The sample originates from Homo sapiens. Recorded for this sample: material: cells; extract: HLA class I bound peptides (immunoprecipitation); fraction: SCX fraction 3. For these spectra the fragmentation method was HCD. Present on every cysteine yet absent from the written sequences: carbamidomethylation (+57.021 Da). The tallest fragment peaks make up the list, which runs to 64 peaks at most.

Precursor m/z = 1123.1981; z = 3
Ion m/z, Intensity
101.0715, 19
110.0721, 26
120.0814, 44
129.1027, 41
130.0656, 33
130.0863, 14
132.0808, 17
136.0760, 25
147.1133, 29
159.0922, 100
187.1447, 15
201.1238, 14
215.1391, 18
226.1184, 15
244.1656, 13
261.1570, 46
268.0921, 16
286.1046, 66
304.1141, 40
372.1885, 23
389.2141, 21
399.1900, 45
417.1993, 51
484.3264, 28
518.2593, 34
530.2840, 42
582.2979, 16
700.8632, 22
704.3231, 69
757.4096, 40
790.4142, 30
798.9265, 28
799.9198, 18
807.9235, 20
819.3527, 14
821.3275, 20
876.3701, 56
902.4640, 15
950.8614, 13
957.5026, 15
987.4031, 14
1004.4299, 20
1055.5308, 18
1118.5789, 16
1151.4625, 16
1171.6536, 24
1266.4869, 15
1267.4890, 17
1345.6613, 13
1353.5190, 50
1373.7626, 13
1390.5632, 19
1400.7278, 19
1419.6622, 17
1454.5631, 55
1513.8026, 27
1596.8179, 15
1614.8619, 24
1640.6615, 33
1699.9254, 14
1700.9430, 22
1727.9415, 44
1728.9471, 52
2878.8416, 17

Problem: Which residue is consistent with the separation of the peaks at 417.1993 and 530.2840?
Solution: That is a gap of 113.0847, so it matches leucine or isoleucine (L/I) (residue mass 113.0841).

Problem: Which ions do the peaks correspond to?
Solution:
147.1133	y(1)+
261.1570	y(2)+
389.2141	y(3)+
518.2593	y(4)+
704.3231	y(6)+
819.3527	y(7)+
876.3701	y(8)+
1004.4299	y(9)+
1151.4625	y(10)+
1266.4869	y(11)+
1353.5190	y(12)+
1454.5631	y(13)+
1640.6615	y(14)+
1419.6622	y(24)++
304.1141	b(3)+
417.1993	b(4)+
530.2840	b(5)+
902.4640	b(8)+
1171.6536	b(10)+
1400.7278	b(12)+
700.8632	b(12)++
1513.8026	b(13)+
757.4096	b(13)++
1614.8619	b(14)+
807.9235	b(14)++
1727.9415	b(15)+
957.5026	b(16)++
129.1027	y(1)-H2O+
130.0863	y(1)-NH3+
372.1885	y(3)-NH3+
987.4031	y(9)-NH3+
286.1046	b(3)-H2O+
399.1900	b(4)-H2O+
798.9265	b(14)-H2O++
187.1447	internal TL-CO
215.1391	internal TL
101.0715	imm. Q
159.0922	imm. W
1267.4890	y(11)+ isotope
1728.9471	b(15)+ isotope

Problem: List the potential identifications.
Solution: DSTLIMQLLRDNLTLWTSDM[Oxidation]QGDGEEQNK [high, 99%]